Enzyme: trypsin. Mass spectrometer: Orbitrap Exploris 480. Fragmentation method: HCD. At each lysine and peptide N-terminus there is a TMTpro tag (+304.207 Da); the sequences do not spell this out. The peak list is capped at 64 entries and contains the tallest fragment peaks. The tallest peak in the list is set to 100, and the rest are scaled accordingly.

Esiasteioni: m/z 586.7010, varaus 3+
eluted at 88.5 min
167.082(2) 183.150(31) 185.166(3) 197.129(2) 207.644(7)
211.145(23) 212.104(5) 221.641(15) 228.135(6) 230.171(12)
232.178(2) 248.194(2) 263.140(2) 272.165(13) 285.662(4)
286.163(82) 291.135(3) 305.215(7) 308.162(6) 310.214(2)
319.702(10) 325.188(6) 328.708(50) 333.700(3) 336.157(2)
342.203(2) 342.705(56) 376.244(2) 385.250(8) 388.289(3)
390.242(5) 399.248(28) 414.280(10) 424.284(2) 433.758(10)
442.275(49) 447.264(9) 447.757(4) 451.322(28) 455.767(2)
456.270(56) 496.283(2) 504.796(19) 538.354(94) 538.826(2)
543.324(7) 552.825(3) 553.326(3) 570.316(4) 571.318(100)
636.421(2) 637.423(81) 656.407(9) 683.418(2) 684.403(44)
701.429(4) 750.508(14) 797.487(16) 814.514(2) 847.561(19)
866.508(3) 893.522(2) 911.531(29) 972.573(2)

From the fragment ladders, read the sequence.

Since the precursor at m/z 586.7010 has charge 3+, its neutral mass is 1757.081 Da.

From a start of water plus a proton (19.018), the y ions read from the C-terminal end:
y1 451.322: +432.304 = K(+304.21)
y2 538.354: +87.032 = S
y3 637.423: +99.069 = V
y4 750.508: +113.085 = L/I
y5 847.561: +97.053 = P
From: last y ion; to: whole peptide (MH+); difference: 910.53 = unidentified residues

b series, N-terminal residue first, counted from a proton (1.007):
b1 442.275: +441.268 = H with the terminal +304.21
b2 571.318: +129.043 = E
b3 684.403: +113.085 = L/I
b4 797.487: +113.084 = L/I
b5 911.531: +114.044 = N

The matching sequence is HEILNPLVSK, which has a calculated mass of 1757.070 Da. Telling L from I takes more than these masses.

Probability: 99%
Fragment annotation: internal-PL-CO = 183.150; internal-PL = 211.145; internal-NP = 212.104; b1^2 = 221.641; internal-LN = 228.135; b2^2 = 286.163; whole tag = 305.215; internal-PLV = 310.214; internal-LNP = 325.188; b3-H2O^2 = 333.700; b3^2 = 342.705; b4-H2O^2 = 390.242; b4^2 = 399.248; a1 = 414.280; y5^2 = 424.284; b1 = 442.275; b5-H2O^2 = 447.264; b5-NH3^2 = 447.757; y1 = 451.322; b5^2 = 456.270; b6-NH3^2 = 496.283; b6^2 = 504.796; y2 = 538.354; a2 = 543.324; b7-NH3^2 = 552.825; b7-NH3^2 iso1 = 553.326; b2 = 571.318; y3 = 637.423; a3 = 656.407; b3 = 684.403; y4 = 750.508; b4 = 797.487; y5 = 847.561; b5-H2O = 893.522; b5 = 911.531